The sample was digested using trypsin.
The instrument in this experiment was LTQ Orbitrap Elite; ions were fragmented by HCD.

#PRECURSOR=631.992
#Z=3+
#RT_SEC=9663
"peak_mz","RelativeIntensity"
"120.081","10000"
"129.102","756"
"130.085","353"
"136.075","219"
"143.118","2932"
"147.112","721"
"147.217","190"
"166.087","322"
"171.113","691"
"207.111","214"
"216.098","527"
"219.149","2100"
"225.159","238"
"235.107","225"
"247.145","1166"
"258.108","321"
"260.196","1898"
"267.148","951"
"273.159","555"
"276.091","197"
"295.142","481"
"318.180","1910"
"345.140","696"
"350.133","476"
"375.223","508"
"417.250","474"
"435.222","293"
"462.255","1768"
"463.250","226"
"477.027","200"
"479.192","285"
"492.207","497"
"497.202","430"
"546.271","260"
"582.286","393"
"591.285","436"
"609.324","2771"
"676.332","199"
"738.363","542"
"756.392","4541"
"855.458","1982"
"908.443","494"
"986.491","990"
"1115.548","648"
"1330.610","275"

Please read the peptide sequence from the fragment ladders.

The precursor at m/z 631.992, charge 3+, has a neutral mass of 1892.954 Da.

The y ions, taken from the C-terminus, build up from water plus a proton (19.018):
y1 147.112: +128.094 = K
y2 260.196: +113.084 = L/I
y3 375.223: +115.027 = D
y4 462.255: +87.032 = S
y5 609.324: +147.069 = F
y6 756.392: +147.068 = F
y7 855.458: +99.066 = V
y8 986.491: +131.033 = M
y9 1115.548: +129.057 = E
Subtract the last y ion from the whole peptide (MH+): 778.41 = an unassigned stretch

b ions, from the N-terminus, starting at a proton (1.007):
b2 171.113: +170.106 = maybe A + V, or G + L/I; order not shown
b3 318.180: +147.067 = F
b4 417.250: +99.070 = V
b? 908.443: +491.193 = an unassigned stretch

Joining the ladders at b 417.250 and y 1115.548: 362.17 = an unassigned stretch

From these steps alone: [gap 170.106]FV[gap 362.17]EMVFFSDLK. Any L could be I.

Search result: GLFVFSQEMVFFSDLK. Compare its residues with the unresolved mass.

GL weighs 170.106, for the gap of 170.106.
FSQ weighs 362.159, for the gap of 362.17.
Peptide mass: 1892.938 Da (calculated).

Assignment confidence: 90%
Peak annotations: imm(F) at 120.081 | y6+ at 756.392 | a2+ at 143.118 | y5+ at 609.324 | internal-FV-CO at 219.149 | y7+ at 855.458 | b3+ at 318.180 | y2+ at 260.196 | y4+ at 462.255 | internal-FV at 247.145 | y8+ at 986.491 | internal-FF-CO at 267.148 | y1-H2O+ at 129.102 | y1+ at 147.112 | internal-SQE at 345.140 | b2+ at 171.113 | y9+ at 1115.548 | internal-SQ at 216.098 | y3+ at 375.223 | internal-FSQE at 492.207 | b8+ at 908.443 | internal-FF at 295.142 | internal-FSD at 350.133 | b4+ at 417.250 | internal-FFSD at 497.202 | y1-NH3+ at 130.085 | internal-QE at 258.108 | internal-FS at 235.107 | internal-FS-CO at 207.111